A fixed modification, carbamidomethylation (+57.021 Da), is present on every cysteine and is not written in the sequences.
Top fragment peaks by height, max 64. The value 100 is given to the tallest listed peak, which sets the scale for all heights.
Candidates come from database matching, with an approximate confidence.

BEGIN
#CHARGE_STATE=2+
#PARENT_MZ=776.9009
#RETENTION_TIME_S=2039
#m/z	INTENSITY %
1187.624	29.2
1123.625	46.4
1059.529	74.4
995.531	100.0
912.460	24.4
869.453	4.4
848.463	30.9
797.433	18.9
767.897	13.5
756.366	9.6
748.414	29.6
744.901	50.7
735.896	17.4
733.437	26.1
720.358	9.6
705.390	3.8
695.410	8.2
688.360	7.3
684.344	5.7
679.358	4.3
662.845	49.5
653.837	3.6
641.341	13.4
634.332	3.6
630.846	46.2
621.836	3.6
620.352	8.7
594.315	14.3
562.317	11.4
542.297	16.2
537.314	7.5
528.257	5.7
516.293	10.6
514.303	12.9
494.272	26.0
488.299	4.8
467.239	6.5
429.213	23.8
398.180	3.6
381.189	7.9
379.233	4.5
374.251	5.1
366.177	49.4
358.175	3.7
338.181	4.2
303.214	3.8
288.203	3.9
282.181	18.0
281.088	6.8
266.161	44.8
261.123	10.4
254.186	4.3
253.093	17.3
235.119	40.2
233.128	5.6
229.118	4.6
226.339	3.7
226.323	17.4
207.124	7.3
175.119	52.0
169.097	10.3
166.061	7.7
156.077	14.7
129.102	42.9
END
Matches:
1) LDHKFDLM[Oxidation]YAKR - near certain
Modifications: oxidation on M8 | Calculated monoisotopic mass: 1551.7868 Da | Mass error: +0.3 ppm | Explained intensity: 65% | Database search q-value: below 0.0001 | Observed mass: 1551.787 Da | Stretches of unproven order: none
Identified fragments:
| m/z | ion |
|---|---|
| 175.119 | y1 |
| 229.118 | b2 |
| 303.214 | y2 |
| 338.181 | a3 |
| 366.177 | b3 |
| 374.251 | y3 |
| 381.189 | int DHK |
| 494.272 | b4 |
| 528.257 | int DHKF |
| 537.314 | y4 |
| 562.317 | y9-CH4SO 2+ |
| 594.315 | y9 2+ |
| 620.352 | y5-CH4SO |
| 630.846 | y10-CH4SO 2+ |
| 641.341 | b5 |
| 653.837 | y10-H2O 2+ |
| 662.845 | y10 2+ |
| 684.344 | y5 |
| 688.360 | y11-CH4SO 2+ |
| 720.358 | y11 2+ |
| 733.437 | y6-CH4SO |
| 744.901 | p-CH4SO 2+ |
| 756.366 | b6 |
| 767.897 | p-H2O 2+ |
| 797.433 | y6 |
| 848.463 | y7-CH4SO |
| 869.453 | b7 |
| 912.460 | y7 |
| 995.531 | y8-CH4SO |
| 1059.529 | y8 |
| 1123.625 | y9-CH4SO |
| 1187.624 | y9 |

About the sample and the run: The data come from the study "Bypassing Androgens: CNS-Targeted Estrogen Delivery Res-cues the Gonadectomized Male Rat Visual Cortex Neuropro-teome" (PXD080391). Material from Rattus norvegicus was analysed. Experimental condition: strain: Brown Norway; material: visual cortex; treatment: orchiectomy. Proteins were cut into peptides with trypsin. MS/MS acquired on Orbitrap Exploris 480.